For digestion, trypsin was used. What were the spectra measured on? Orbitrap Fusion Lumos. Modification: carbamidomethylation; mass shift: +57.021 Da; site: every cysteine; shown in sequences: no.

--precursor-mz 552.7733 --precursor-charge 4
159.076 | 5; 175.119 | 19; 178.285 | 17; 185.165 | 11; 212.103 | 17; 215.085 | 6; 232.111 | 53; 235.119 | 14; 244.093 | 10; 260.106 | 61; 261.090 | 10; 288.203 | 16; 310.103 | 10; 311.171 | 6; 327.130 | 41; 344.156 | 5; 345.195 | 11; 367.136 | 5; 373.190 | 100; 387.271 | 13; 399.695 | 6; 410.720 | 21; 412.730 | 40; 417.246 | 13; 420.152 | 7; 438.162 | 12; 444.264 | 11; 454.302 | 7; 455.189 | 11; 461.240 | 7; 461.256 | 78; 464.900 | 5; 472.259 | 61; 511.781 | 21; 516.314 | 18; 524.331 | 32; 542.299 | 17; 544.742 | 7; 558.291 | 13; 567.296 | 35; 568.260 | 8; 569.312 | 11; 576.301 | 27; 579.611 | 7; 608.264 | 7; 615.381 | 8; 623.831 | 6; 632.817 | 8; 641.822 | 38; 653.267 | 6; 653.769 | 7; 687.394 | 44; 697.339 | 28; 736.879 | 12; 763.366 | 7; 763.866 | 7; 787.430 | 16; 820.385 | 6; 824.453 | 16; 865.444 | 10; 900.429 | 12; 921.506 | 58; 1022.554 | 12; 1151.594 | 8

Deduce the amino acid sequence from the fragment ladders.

Precursor m/z 552.7733, charge 4+, neutral mass 2207.064 Da.

Take water plus a proton (19.018) as the start and read the y series from the C-terminus:
y1 175.119: +156.101 = R
y2 288.203: +113.084 = L/I
y3 387.271: +99.068 = V
y4 524.331: +137.060 = H
y5 687.394: +163.063 = Y
y6 824.453: +137.059 = H
y7 921.506: +97.053 = P
y8 1022.554: +101.048 = T
y9 1151.594: +129.040 = E
Remainder from the last y ion to MH+: 1056.48 = residues not identified by this step

Reading from the N-terminal end, the b series starts at a proton (1.007):
b2 260.106: +259.099 = a gap, perhaps C(+57.02) + V, or M + Q
b3 373.190: +113.084 = L/I
b4 472.259: +99.069 = V
b5 569.312: +97.053 = P

The complement of y 1151.594 lies 488.17 from b 569.312: residues not identified by this step

Reading, N- to C-terminus: {259.099}LVP{488.17}ETPHYHVLR (unresolved stretches are given as masses). L is written for L/I.

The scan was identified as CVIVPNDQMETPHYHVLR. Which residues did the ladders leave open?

259.099 = C(+57.02)V (calculated 259.099)
488.17 = NDQM (calculated 488.169)
Total: 2207.062 Da calculated, 2207.064 Da from the precursor.

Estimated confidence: 0.99
Fragment annotation:
175.119: y1
212.103: internal PN
232.111: a2
235.119: internal PH
244.093: internal DQ
260.106: b2
261.090: internal ME
288.203: y2
311.171: internal VPN
327.130: internal PND
345.195: a3
373.190: b3
387.271: y3
412.730: y6++
444.264: a4
455.189: internal PNDQ
461.256: y7++
472.259: b4
511.781: y8++
524.331: y4
567.296: y9-H2O++
569.312: b5
576.301: y9++
579.611: y14+++
632.817: y10-H2O++
641.822: y10++
687.394: y5
697.339: y11-NH3++
763.366: y12++
763.866: y12++ isotope
820.385: y13++
824.453: y6
921.506: y7
1022.554: y8
1151.594: y9